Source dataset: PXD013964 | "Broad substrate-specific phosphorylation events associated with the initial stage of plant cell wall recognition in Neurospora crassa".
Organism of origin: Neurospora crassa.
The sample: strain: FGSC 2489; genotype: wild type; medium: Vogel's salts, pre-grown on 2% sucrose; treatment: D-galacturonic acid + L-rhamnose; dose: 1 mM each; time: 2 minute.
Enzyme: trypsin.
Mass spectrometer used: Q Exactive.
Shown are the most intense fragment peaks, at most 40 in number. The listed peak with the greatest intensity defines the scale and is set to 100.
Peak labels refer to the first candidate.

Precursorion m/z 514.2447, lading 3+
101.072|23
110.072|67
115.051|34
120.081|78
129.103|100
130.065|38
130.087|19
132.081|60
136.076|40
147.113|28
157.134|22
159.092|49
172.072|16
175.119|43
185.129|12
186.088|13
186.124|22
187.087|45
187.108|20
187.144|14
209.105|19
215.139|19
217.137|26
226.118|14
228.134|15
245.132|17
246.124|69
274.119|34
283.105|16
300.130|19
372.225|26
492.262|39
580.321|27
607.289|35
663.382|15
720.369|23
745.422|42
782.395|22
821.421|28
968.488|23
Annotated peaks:
147.113  y_1 +K
492.262  y_4 +C[Carbamidomethyl]GK
607.289  y_5 +D
720.369  y_6 +I
821.421  y_7 +T
968.488  y_8 +F
274.119  b_2 +SW
129.103  y_1-H2O
130.087  y_1-NH3
246.124  a_2
300.130  int(NGQ)
101.072  immonium Q
120.081  immonium F
159.092  immonium W
Putative peptide: SWNGQFTIDC[Carbamidomethyl]GKK (99%)
PTMs: carbamidomethylation on C10
Formula: C67H101N19O21S
Monoisotopic mass: 1539.7140 Da
Precursor error: -1.1 ppm
Intensity explained: 44%
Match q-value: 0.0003
Protein match: Vacuolar protease A (pep-4, Q01294)
Taxon: Neurospora crassa
Neutral mass: 1539.712 Da